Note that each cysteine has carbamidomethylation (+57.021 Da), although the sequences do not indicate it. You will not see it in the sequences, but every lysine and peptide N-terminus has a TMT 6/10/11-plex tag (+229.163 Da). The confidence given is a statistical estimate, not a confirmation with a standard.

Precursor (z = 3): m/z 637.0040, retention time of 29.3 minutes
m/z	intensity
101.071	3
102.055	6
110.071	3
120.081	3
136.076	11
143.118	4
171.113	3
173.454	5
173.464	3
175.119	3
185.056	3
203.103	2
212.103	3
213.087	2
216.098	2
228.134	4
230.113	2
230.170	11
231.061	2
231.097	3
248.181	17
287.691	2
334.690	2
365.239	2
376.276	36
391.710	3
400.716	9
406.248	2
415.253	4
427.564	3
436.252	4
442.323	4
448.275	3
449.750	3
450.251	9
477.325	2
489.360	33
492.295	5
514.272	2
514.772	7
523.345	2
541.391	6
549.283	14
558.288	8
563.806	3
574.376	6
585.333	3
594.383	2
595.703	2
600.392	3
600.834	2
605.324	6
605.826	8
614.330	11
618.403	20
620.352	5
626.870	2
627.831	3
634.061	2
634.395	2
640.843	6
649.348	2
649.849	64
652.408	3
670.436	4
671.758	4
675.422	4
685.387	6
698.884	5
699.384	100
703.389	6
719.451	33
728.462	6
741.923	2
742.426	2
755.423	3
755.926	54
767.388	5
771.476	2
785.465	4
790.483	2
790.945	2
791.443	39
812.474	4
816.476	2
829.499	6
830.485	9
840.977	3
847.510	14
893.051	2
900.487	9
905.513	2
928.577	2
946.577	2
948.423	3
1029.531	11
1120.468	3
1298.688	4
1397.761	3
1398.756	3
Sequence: VLVEDDEIM[Oxidation]QGFIR
Est. probability: 90%
Competing matches: none found
Modifications: oxidation on M9; Precursor mass error: +1.9 ppm; Explained intensity: 11%; Protein match: Glycodelin (PAEP, P09466); Protein positions: 143-156; Taxon: Homo sapiens; Neutral mass: 1907.990 Da; Order not fixed by the main ion series: V1-L2, G11-I13
Fragment annotation: b7 (1029.531); whole tag (230.170); b6 (900.487); y6-CH4SO (703.389); b3 (541.391); imm. E (102.055); y5 (620.352); y6 (767.388); y4 (492.295); b2 (442.323); b5 (785.465); b4 (670.436); y1 (175.119); imm. Q (101.071); imm. F (120.081); y7-CH4SO (816.476)

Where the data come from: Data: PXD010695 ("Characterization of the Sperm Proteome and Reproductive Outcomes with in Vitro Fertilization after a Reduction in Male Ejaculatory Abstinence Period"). This sample is of Homo sapiens origin. Proteolysis: trypsin. The mass spectrometer used was Orbitrap Fusion, with HCD as the fragmentation method.